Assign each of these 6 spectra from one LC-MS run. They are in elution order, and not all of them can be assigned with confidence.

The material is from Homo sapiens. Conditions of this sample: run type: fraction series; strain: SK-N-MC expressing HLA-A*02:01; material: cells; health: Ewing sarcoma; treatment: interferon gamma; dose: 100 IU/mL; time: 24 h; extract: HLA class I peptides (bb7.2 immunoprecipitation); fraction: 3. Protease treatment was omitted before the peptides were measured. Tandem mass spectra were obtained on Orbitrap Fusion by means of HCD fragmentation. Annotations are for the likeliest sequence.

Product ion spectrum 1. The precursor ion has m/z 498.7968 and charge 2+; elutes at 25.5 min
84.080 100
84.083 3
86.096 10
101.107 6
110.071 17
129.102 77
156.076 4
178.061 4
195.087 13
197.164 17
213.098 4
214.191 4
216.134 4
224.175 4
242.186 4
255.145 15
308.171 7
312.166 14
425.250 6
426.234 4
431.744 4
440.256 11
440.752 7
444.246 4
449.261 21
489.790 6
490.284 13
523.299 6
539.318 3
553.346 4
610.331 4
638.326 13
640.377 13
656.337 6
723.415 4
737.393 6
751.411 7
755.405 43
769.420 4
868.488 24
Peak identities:
imm(K-NH3) 84.08
imm(L/I) 86.10
a_1 101.11
imm(H) 110.07
internal GH 195.09
a_2 214.19
internal SK 216.13
b_2-H2O 224.18
b_2 242.19
y_2 255.15
internal LGH 308.17
y_3 312.17
y_4 425.25
b_4-H2O 426.23
b_8-NH3(2+) 431.74
b_8(2+) 440.26
b_4 444.25
precursor-H2O(2+) 489.79
precursor-NH3(2+) 490.28
y_5 553.35
y_6 640.38
y_7-H2O 737.39
y_7 755.41
y_8 868.49
Putative peptide: KIDSKLGHV
P(correct): 99%
Close rivals: none
Calculated mass: 995.5764 Da; Precursor error: +2.7 ppm; Bond coverage: 8 of 8; Neutral mass: 995.579 Da

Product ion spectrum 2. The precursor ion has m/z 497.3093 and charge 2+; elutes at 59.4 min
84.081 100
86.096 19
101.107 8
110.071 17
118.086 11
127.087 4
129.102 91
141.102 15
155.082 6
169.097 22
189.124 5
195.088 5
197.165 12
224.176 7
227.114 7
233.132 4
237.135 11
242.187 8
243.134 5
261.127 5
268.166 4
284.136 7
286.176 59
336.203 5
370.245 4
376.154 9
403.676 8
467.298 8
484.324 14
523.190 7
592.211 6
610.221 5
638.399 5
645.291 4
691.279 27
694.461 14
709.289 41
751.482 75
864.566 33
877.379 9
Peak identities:
imm(K-NH3) 84.08
imm(L/I) 86.10
a_1 101.11
imm(H) 110.07
b_2-H2O 224.18
y_2 227.11
b_2 242.19
y_3 284.14
Putative peptide: KLLELIGHA
P(correct): 45%
Close rivals: none of these [55%]
Neutral mass: 992.604 Da
Probable second peptide in the scan: KLGPLPRVL [z=2] - y_4 484.32, y_6 694.46, y_7 751.48, y_8 864.57

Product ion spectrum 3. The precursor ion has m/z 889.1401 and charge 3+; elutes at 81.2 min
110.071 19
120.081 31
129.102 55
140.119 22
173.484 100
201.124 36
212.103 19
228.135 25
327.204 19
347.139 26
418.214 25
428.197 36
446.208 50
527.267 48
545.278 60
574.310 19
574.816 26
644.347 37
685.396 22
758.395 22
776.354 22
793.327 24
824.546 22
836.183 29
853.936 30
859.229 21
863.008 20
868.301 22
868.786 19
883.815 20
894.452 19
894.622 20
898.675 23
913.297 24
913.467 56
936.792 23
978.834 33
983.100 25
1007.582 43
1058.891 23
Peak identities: nothing assigned
Putative peptide: no confident match
Neutral mass: 2664.398 Da

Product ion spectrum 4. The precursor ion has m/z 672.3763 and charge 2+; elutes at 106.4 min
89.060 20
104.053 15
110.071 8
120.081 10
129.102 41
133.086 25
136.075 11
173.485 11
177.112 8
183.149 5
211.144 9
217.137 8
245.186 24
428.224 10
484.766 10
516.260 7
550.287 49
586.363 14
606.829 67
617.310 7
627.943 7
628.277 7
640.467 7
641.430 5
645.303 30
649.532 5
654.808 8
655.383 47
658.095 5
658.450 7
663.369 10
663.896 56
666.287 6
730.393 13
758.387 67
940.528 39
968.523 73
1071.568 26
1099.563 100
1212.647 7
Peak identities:
imm(M) 104.05
internal LP-CO 183.15
internal LP 211.14
y_2 245.19
b_7(2+) 428.22
b_8(2+) 484.77
b_4 516.26
b_9(2+) 550.29
y_5 586.36
b_10(2+) 606.83
a_5 617.31
b_5-NH3 628.28
b_5 645.30
precursor-H2O(2+) 663.37
a_6 730.39
b_6 758.39
a_8 940.53
b_8 968.52
a_9 1071.57
b_9 1099.56
b_10 1212.65
Putative peptide: RVMEELPLMLL
P(correct): 99%
Close rivals: none
Calculated mass: 1342.7353 Da; Precursor error: +2.1 ppm; Bond coverage: 7 of 10; Neutral mass: 1342.738 Da

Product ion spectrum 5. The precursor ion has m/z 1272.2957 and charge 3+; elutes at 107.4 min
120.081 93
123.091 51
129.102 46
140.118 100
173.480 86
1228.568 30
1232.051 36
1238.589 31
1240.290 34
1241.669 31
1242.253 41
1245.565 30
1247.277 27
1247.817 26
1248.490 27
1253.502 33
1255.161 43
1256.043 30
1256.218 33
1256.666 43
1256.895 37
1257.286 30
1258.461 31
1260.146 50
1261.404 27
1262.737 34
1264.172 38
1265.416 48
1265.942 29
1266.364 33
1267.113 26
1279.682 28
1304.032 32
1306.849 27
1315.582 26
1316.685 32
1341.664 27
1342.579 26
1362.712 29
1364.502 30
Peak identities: nothing assigned
Putative peptide: no reliable match
Neutral mass: 3813.865 Da

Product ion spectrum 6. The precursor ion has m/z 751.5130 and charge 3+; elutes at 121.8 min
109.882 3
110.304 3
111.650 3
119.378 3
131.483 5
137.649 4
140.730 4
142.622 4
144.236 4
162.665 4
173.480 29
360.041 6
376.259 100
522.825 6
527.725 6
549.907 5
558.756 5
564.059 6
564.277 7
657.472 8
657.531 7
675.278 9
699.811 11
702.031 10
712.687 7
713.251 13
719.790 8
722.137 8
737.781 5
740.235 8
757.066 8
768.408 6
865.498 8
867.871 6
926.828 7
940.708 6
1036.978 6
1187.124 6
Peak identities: nothing assigned
Putative peptide: no peptide assigned
Neutral mass: 2251.517 Da